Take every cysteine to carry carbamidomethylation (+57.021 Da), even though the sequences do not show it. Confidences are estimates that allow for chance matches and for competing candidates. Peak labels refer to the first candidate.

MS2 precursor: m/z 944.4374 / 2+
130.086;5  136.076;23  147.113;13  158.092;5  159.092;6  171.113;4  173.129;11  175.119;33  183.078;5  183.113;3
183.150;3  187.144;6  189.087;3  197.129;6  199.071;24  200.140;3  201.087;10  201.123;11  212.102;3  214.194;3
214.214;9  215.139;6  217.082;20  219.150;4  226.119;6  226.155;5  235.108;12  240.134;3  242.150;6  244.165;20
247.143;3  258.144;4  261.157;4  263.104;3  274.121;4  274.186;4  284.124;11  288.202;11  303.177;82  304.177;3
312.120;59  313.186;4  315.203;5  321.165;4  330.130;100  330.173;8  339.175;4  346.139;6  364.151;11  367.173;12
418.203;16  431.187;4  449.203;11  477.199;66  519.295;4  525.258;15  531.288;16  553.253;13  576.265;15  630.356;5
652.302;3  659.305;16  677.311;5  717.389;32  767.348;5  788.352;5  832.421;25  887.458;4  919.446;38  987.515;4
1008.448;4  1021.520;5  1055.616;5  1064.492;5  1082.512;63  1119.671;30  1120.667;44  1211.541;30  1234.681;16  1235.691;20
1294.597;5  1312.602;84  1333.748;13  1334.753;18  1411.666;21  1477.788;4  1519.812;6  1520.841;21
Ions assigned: y1 at 175.119, y3 at 303.177, y4 at 418.203, y5 at 531.288, y6 at 630.356, y7 at 717.389, y8 at 832.421, y9 at 919.446, y10 at 1082.512, y12 at 1312.602, y13 at 1411.666, b2 at 201.087, b3 at 330.130, b4 at 477.199, b5 at 576.265, b6 at 677.311, y1-NH3 at 158.092, y10-H2O at 1064.492, y12-H2O at 1294.597, b2-H2O at 183.078, b3-H2O at 312.120, b6-H2O at 659.305, b7-H2O at 788.352, a4 at 449.203, VT-CO internal at 173.129, VT-H2O internal at 183.113, SE-CO internal at 189.087, SE-H2O internal at 199.071, VT internal at 201.123, SE internal at 217.082, FV-CO internal at 219.150, FV internal at 247.143, SEF-H2O internal at 346.139, SEF internal at 364.151, immonium Y at 136.076
Proposed peptide: [Acetyl]-ASEFVTEYSDSVLDGAR
Assignment confidence: 0.99
Modified residues: acetylation on the N-terminus
Molecular formula: C81H122N20O32
Theoretical neutral mass: 1886.8534 Da
Matched intensity: 64%
Order taken from the database: A1-S2, G15-A16

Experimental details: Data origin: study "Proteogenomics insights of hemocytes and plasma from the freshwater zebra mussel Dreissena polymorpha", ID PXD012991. Organism of origin: Dreissena polymorpha. The peptides come from proteins digested with trypsin. Measurements were performed with Q Exactive as the instrument.